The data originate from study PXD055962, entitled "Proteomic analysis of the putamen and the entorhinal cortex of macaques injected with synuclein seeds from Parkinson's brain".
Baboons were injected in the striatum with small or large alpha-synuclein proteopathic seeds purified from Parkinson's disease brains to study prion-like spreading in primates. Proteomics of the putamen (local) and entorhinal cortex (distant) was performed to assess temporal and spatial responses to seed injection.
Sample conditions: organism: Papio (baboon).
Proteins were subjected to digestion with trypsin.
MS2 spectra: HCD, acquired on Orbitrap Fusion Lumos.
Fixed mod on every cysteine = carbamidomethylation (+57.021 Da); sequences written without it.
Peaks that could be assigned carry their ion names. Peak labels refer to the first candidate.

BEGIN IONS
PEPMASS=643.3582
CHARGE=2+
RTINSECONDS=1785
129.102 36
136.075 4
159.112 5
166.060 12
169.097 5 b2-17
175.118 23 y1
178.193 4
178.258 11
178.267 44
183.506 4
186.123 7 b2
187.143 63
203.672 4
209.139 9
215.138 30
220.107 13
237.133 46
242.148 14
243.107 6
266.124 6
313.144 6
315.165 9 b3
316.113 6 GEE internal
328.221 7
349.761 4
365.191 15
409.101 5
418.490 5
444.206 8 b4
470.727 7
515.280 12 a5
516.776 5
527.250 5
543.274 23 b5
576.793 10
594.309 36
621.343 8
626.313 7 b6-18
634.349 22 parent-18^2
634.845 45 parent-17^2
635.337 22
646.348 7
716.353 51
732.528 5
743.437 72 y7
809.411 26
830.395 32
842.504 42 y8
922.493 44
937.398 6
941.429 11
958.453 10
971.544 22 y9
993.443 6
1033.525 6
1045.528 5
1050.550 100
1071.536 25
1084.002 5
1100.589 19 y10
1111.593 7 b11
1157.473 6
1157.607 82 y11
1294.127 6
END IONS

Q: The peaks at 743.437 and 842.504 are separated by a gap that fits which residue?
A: The step is 99.067; valine (V) has residue mass 99.068 and matches it.

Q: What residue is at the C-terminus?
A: R, arginine.

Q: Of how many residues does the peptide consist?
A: Residue count: 12.

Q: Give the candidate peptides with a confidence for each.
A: KGEEVTPVSAIR (prob. 99%)
Probably mixed in: TIIQNPTDQQK/2 at m/z 643.34, with b2 215.138, b3 328.221, y6 716.353, y7 830.395, y8 958.453, y9 1071.536